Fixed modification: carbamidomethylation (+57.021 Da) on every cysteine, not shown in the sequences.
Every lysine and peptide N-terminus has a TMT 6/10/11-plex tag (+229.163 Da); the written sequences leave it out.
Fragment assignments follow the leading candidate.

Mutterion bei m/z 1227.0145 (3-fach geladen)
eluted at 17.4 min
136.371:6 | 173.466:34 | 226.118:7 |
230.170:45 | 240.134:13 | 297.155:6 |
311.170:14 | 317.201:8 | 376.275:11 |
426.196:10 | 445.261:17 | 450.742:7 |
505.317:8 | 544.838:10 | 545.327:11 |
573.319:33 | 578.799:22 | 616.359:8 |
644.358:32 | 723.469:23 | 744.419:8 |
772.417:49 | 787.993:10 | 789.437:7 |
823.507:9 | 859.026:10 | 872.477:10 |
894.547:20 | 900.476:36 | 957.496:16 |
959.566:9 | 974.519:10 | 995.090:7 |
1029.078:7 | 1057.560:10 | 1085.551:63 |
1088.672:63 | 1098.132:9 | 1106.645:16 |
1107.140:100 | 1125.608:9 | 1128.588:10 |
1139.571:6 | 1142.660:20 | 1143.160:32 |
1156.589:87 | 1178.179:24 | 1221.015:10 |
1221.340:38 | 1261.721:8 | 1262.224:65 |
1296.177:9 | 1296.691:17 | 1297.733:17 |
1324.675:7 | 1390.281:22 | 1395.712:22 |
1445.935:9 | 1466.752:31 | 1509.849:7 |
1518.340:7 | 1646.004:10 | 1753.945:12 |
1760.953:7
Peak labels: 376.275 y1+, 505.317 y2+, 1088.672 y5+, 544.838 y5++, 1445.935 y6+, 723.469 y6++, 787.993 y7++, 1646.004 y8+, 823.507 y8++, 859.026 y9++, 894.547 y10++, 1107.140 y14++, 1142.660 y15++, 1178.179 y16++, 1262.224 y18++, 1297.733 y19++, 1390.281 y21++, 1518.340 y23++, 317.201 b1+, 445.261 b2+, 573.319 b3+, 644.358 b4+, 772.417 b5+, 900.476 b6+, 957.496 b7+, 1085.551 b8+, 1156.589 b9+, 1324.675 b11+, 1395.712 b12+, 1466.752 b13+, 1296.177 b22++, 1098.132 y14-H2O++, 1139.571 b9-NH3+, 545.327 a3+, 616.359 a4+, 744.419 a5+, 872.477 a6+, 1057.560 a8+, 1296.691 a11+, 1221.015 p-H2O+++, 1221.340 p-NH3+++, 226.118 int. PQ, 240.134 int. APA, 297.155 int. QAP, 311.170 int. APAA, 426.196 int. PQAE, 230.170 tag ion, 1143.160 y15++ 13C
Proposed sequence: SQQAQQGQAPAAAPQAEAAAEKPKEEK
Reliability: 99%
Modifications: only the fixed ones
Formula: C147[13C]16H268N40[15N]4O51
Mass error: +1.9 ppm
Intensity explained: 86%
Backbone bonds with an ion: 20 of 26
Taxon: Chaetomium thermophilum
Observed mass: 3678.022 Da
Stretches of unproven order: P10-A11, P14-E17, P23-E25

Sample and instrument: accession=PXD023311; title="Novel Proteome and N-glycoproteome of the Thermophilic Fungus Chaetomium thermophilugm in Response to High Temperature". Sample origin: Thermochaetoides thermophila. Conditions of this sample: strain: CGMCC 3.17990; material: mycelium; medium: CCM medium; time: 3 days growth; temperature: 30, 50 and 55 °C mixed in one TMT set; fraction: 4. Digestion: trypsin. Acquisition details: instrument Q Exactive Plus, fragmentation HCD.